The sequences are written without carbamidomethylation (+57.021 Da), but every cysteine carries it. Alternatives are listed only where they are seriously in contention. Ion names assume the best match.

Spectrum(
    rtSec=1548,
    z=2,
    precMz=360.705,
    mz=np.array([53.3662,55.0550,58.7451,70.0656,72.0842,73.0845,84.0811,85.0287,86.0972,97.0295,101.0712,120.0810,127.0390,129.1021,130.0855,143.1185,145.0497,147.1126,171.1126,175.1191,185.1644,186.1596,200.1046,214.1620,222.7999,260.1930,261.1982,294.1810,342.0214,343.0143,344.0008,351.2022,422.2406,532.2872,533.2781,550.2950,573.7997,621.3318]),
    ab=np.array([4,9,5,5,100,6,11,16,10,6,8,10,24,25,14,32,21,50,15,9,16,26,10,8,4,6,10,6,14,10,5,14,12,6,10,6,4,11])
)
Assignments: y1 +K = 147.1126; y2 +F = 294.1810; y3 +G = 351.2022; y4 +A = 422.2406; y5 +Q = 550.2950; y6 +A = 621.3318; b2 +VA = 171.1126; y1-H2O = 129.1021; y1-NH3 = 130.0855; a2 = 143.1185; imm K-NH3 = 84.0811; imm Q = 101.0712; imm F = 120.0810
Peptide: VAQAGFK
P(correct): 0.99
Modified residues: none | Elemental formula: C33H53N9O9 | Monoisotopic mass: 719.3966 Da | Share of listed intensity explained: 38% | Bonds covered: 6 of 6 | Protein: Ribosomal silencing factor RsfS (rsfS, Q97P97) | Observed mass: 719.395 Da | Stretches of unproven order: none

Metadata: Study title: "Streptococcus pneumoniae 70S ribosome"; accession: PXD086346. The sample derives from Streptococcus pneumoniae TIGR4. Protease for the digest: trypsin. Recorded on Q Exactive HF.